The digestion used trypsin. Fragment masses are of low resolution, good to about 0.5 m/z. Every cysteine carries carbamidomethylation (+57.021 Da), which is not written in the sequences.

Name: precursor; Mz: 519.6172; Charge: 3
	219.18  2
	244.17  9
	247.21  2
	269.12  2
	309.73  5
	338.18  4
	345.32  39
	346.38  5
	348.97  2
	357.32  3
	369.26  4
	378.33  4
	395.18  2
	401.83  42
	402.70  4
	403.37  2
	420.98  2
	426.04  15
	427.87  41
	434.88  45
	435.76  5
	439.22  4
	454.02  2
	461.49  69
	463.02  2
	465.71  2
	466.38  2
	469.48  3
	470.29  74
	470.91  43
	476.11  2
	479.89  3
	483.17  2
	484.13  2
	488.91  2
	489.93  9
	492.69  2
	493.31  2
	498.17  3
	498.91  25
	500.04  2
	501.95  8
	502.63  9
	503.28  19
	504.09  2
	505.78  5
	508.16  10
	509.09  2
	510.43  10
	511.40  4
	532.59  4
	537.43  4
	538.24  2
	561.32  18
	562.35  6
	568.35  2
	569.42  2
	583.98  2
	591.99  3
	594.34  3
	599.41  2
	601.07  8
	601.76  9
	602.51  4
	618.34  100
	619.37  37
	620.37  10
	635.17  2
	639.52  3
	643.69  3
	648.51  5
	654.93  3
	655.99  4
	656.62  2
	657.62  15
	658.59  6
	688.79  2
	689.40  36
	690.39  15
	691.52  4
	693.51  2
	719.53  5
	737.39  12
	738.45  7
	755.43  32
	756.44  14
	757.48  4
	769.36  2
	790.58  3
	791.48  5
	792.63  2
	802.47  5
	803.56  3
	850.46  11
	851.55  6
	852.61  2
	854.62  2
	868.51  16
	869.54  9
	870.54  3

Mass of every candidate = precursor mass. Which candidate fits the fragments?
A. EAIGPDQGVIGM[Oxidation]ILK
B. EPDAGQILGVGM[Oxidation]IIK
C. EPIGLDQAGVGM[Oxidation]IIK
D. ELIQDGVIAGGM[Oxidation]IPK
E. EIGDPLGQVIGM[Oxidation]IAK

D; ELIQDGVIAGGM[Oxidation]IPK.

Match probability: 99%
Identified fragments: 618.34 [y6]; 470.29 [b9++]; 461.49 [b9-H2O++]; 434.88 [b8++]; 401.83 [y8++]; 345.32 [y7++]; 619.37 [y6 isotope]; 689.40 [y7]; 755.43 [b7]; 498.91 [b10++]; 561.32 [y5]; 868.51 [b8]; 657.62 [b13++]; 690.39 [y7 isotope]; 426.04 [b8-H2O++]; 756.44 [b7 isotope]; 737.39 [b7-H2O]; 850.46 [b8-H2O]; 489.93 [b10-H2O++]; 244.17 [y2]; 601.76 [y12++]; 869.54 [b8 isotope]; 601.07 [b12++]; 738.45 [b7-H2O isotope]; 851.55 [b8-H2O isotope]; 562.35 [y5 isotope]; 802.47 [y8]; 803.56 [y8 isotope]; 479.89 [y10++]; 357.32 [y3]; 599.41 [b5]